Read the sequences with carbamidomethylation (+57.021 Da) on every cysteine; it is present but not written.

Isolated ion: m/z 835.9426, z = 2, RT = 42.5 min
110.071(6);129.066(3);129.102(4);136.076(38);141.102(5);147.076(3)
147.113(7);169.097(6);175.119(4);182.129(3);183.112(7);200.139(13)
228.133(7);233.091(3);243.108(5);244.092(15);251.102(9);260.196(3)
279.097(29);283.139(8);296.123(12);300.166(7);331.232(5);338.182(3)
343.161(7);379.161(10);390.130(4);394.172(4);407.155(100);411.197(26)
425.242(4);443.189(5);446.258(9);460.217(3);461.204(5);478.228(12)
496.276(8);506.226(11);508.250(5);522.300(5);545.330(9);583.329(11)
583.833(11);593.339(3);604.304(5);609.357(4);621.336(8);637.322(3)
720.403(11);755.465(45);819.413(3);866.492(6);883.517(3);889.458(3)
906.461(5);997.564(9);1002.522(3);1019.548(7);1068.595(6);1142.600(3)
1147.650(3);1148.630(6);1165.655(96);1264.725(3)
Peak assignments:
y1 +K 147.11
y2 +L 260.20
y3 +A 331.23
y4 +D 446.26
y5 +V 545.33
y7 +PI 755.47
y8 +Q 883.52
y9 +N 997.56
y10 +A 1068.60
y11 +P 1165.66
y11 2+ 583.33
y12 +V 1264.73
b2 +YD 279.10
b3 +Q 407.16
b4 +V 506.23
y1-H2O 129.10
y8-NH3 866.49
y11-H2O 1147.65
y11-NH3 1148.63
b3-NH3 390.13
a2 251.10
a3 379.16
a4 478.23
internal PA-CO 141.10
internal PA 169.10
internal QV-CO 200.14
internal QV 228.13
internal NQ 243.11
internal DQ 244.09
internal PAN 283.14
internal DQV 343.16
internal PANQ 411.20
internal PIVDA 496.28
internal PANQP 508.25
internal PIVDAL 609.36
internal PANQPI 621.34
imm Y 136.08
y11 2+ isotope 583.83
Potential peptides:
#1 YDQVPANQPIVDALK [0.99]
Formula: C75H119N19O24; Calculated mass: 1669.8675 Da; Share of listed intensity explained: 82%; Bond coverage: 12 of 14; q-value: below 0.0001; Order not shown by the fragments: Y1-D2, P9-I10

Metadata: The proteins were cleaved with trypsin. Spectra were acquired by HCD fragmentation; the instrument was Q Exactive.